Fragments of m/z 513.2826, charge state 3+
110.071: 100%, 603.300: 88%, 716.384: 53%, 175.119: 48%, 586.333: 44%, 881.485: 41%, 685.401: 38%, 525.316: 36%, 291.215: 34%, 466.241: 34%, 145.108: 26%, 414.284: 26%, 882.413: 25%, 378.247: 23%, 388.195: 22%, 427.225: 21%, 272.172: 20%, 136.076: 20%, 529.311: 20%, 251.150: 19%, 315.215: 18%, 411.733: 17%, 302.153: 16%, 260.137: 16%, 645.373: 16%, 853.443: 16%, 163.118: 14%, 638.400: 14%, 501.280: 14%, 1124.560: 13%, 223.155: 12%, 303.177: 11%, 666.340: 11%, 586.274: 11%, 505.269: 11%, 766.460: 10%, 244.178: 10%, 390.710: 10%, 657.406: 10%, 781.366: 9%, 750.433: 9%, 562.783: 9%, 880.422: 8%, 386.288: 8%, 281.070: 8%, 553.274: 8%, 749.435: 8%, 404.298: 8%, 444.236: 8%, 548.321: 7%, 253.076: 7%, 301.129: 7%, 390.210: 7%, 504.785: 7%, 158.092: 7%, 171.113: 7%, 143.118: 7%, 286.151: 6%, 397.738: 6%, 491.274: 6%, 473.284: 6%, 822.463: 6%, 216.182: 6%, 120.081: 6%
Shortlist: {"(+144.10)-VAVN(+0.98)GVHLHYQR": 0.99}
Formula: C66[13C]3H108N21[15N]O18
Monoisotopic mass: 1536.8283 Da
Share of listed intensity explained: 63%
Bonds covered: 11 of 11
Species: Mus musculus
Neutral mass: 1536.826 Da
Order not fixed by the main ion series: none
Explained peaks: imm H at 110.071, imm Y at 136.076, int(AV-28) at 143.118, whole tag at 145.108, y1-17 at 158.092, int(AV) at 171.113, y1 at 175.119, a1 at 216.182, int(HL-28) at 223.155, b1 at 244.178, int(HL) at 251.150, y2-17 at 286.151, int(HY) at 301.129, y4^2+ at 302.153, y2 at 303.177, b2 at 315.215, a3 at 386.288, b7^2+ at 411.733, b3 at 414.284, y6^2+ at 427.225, y3 at 466.241, y8^2+ at 505.269, b4 at 529.311, y9^2+ at 562.783, y4-17 at 586.274, b5 at 586.333, y4 at 603.300, a6 at 657.406, b6 at 685.401, y5 at 716.384, b7 at 822.463, y6 at 853.443, y9 at 1124.560

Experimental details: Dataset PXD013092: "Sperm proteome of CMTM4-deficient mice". The sample under study is from Mus musculus. Sample details: material: sperm; itraq mix: Cmtm4 knockout and wild type. Digestion protease: trypsin. Run on Q Exactive.